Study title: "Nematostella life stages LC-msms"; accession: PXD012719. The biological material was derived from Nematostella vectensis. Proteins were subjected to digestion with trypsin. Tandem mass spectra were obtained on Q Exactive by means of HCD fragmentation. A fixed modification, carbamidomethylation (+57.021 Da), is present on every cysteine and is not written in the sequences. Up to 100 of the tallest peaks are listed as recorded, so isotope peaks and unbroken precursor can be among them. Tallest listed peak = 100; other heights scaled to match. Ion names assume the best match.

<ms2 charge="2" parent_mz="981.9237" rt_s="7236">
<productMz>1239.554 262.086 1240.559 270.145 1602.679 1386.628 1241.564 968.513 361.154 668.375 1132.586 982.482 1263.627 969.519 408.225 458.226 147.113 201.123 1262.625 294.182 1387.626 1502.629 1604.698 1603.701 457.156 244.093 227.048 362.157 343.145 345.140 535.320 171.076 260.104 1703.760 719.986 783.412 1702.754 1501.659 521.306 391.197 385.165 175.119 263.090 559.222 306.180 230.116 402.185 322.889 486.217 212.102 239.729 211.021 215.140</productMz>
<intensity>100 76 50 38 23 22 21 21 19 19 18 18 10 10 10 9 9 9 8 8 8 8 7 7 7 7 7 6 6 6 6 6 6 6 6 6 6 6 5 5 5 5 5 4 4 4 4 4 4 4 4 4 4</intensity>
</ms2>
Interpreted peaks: 147.11 [y1 +K], 294.18 [y2 +F], 408.23 [y3 +N], 521.31 [y4 +L], 668.38 [y5 +F], 783.41 [y6 +D], 1239.55 [y10], 1386.63 [y11 +F], 1501.66 [y12 +D], 1602.68 [y13 +T], 262.09 [b2 +TC], 361.15 [b3 +V], 391.20 [y3-NH3], 343.15 [b3-H2O], 559.22 [b5-H2O], 201.12 [internal VT], 260.10 [internal CV], 457.16 [internal PDED], 263.09 [b2 M+1], 362.16 [b3 M+1], 1240.56 [y10 M+1], 1241.56 [y10 M+2], 1387.63 [y11 M+1]
Possible sequences:
#1 TCVTDFPDEDDFLNFK | secure
Molecular formula: C87H123N19O31S; Monoisotopic mass: 1961.8353 Da; Precursor error: -1.3 ppm; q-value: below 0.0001; Observed mass: 1961.833 Da; Order not shown by the fragments: T1-C2, P7-D10